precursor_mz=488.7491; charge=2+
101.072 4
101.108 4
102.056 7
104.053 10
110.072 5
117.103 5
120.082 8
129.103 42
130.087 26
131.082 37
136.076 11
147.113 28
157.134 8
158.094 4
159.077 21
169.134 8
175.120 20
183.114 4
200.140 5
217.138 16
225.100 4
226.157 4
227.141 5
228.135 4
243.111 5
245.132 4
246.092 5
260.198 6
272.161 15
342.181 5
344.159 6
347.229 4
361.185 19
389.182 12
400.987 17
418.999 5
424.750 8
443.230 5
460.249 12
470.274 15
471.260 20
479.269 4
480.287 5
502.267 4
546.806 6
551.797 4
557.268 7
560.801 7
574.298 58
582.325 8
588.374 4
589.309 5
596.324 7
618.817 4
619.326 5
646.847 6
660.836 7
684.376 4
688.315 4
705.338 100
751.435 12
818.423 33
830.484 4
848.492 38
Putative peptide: SAIMNVGER
Certainty: almost certain, 99%
Formula: C39H69N13O14S | Theoretical neutral mass: 975.4808 Da | Precursor mass error: +2.9 ppm | Explained intensity: 49% | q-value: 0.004 | Protein match: Serine hydroxymethyltransferase, mitochondrial (SHM1, P37292) | Protein's organism: Saccharomyces cerevisiae | Peptide ends: one end was not made by the enzyme
Interpreted peaks: y1 at 175.120 | y3 at 361.185 | y4 at 460.249 | y5 at 574.298 | y6 at 705.338 | y7 at 818.423 | b2 at 159.077 | b3 at 272.161 | y1-NH3 at 158.094 | y3-NH3 at 344.159 | y4-NH3 at 443.230 | y5-NH3 at 557.268 | y6-NH3 at 688.315 | a2 at 131.082 | int. IM-CO at 217.138 | int. IM at 245.132 | int. MN at 246.092 | immonium E at 102.056 | immonium M at 104.053

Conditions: Taxonomy: Saccharomyces cerevisiae. Sample details: material: mitochondria; genotype: fmp40 deletion; method: Orbitrap Exploris 480, DDA positive mode. Digestion was done with trypsin. Tandem mass spectra were obtained by HCD.